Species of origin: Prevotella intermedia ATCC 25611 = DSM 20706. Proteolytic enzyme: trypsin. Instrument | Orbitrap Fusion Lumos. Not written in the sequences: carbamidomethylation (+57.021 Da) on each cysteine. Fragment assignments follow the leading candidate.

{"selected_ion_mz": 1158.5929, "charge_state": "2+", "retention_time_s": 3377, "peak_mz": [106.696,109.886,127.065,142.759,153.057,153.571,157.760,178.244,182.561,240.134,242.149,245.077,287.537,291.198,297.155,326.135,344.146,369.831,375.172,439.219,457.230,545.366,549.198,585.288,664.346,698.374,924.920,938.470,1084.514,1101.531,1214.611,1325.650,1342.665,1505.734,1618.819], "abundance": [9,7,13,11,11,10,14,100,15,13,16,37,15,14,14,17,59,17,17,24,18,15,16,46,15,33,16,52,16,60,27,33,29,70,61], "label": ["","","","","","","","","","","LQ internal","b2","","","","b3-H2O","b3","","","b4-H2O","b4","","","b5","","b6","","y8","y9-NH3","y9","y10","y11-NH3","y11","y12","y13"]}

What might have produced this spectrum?
EDVLQILYQLYGSQNNYKK, firm